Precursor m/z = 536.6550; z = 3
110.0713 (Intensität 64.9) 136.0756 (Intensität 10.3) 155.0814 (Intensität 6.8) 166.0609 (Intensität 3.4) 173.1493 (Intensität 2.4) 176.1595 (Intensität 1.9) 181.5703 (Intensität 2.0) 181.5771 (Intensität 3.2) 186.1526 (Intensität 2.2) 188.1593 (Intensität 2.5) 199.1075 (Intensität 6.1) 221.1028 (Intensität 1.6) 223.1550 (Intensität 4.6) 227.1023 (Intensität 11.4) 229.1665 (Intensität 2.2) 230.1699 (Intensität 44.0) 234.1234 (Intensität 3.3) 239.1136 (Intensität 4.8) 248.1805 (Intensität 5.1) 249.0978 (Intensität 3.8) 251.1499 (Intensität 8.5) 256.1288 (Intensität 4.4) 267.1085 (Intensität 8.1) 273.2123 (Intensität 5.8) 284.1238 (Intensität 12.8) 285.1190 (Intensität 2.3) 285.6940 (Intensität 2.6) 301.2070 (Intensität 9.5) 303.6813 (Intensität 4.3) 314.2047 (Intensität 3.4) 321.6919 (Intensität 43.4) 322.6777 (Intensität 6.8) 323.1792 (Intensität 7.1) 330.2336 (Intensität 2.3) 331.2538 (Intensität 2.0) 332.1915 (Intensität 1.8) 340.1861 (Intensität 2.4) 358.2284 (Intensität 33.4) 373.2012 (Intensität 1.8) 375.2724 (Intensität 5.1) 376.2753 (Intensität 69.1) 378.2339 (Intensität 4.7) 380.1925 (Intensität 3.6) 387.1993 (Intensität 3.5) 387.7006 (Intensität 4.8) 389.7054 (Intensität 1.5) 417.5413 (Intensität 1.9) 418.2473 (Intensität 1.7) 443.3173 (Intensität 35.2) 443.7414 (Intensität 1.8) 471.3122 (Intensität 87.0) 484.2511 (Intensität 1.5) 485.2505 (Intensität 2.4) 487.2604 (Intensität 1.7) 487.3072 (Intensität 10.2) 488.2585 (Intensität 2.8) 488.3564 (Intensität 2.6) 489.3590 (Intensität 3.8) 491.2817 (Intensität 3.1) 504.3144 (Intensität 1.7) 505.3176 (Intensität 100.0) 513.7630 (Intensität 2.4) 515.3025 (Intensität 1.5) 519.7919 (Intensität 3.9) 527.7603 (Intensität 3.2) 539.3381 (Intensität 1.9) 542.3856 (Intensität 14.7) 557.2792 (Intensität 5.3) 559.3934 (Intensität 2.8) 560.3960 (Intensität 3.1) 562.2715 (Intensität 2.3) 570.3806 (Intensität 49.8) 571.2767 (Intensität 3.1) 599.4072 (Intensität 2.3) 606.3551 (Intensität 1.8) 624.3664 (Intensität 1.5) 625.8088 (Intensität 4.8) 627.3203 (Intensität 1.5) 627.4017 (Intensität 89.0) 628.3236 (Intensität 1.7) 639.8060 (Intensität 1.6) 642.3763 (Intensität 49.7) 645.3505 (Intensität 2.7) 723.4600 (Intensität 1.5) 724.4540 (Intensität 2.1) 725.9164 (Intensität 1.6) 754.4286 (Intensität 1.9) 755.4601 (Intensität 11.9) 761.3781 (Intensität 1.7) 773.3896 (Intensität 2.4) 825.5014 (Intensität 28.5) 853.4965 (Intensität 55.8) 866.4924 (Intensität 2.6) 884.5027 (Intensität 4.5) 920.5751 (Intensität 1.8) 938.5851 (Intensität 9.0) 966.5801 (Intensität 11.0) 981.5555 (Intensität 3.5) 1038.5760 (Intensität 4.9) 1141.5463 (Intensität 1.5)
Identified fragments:
| m/z | ion |
|---|---|
| 110.07 | H immonium |
| 155.08 | int(GP) |
| 199.11 | int(PE-CO) |
| 223.16 | int(LH-CO) |
| 227.10 | int(PE) |
| 230.17 | tag ion |
| 239.11 | int(HE-CO) |
| 249.10 | int(HE-H2O) |
| 251.15 | int(LH) |
| 267.11 | int(HE) |
| 273.21 | a1 |
| 284.12 | int(GPE) |
| 301.21 | b1 |
| 321.69 | y3 2+ |
| 330.23 | a2 |
| 340.19 | int(PEL) |
| 358.23 | b2 |
| 376.28 | y1 |
| 378.23 | y4 2+ |
| 380.19 | int(ELH) |
| 443.32 | a3 |
| 471.31 | b3 |
| 487.31 | y2-H2O |
| 491.28 | y6 2+ |
| 505.32 | y2 |
| 519.79 | y7 2+ |
| 542.39 | a4 |
| 570.38 | b4 |
| 599.41 | a5 |
| 624.37 | y3-H2O |
| 627.40 | b5 |
| 642.38 | y3 |
| 724.45 | b6 |
| 755.46 | y4 |
| 825.50 | a7 |
| 853.50 | b7 |
| 866.49 | y5-H2O |
| 884.50 | y5 |
| 938.59 | a8 |
| 966.58 | b8 |
| 981.56 | y6 |
| 1038.58 | y7 |
Proposed peptides: {"[TMT6plex]-AGLVGPELHEK[TMT6plex]": "99%"}
Modifications: a TMT 6/10/11-plex tag on the N-terminus and a TMT 6/10/11-plex tag on K11
Formula: C67[13C]8H124N16[15N]2O20
Calculated monoisotopic mass: 1606.9448 Da
Error: -1.0 ppm
Intensity explained: 85%
Bonds covered: 10 of 10
From protein: Plectin (Plec, Q9QXS1)
Location: 3228-3238
Species: Mus musculus
Precursor neutral mass: 1606.943 Da
Residues whose order the peaks leave open: none

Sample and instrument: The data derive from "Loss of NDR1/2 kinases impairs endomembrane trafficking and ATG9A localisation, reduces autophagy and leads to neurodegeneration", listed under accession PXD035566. Sample origin: Mus musculus. Hippocampus lysis, trypsin digestion, TMT 10-plex labelling, pooling, C18 cleanup, sequential TiO2/Fe-NTA phosphoenrichment (flow-through for total proteome), high-pH reversed-phase fractionation; DDA on Orbitrap Eclipse with HCD MS2 or SPS MS3. The digest was prepared with trypsin. Precursors were fragmented using HCD; instrument: Orbitrap Eclipse.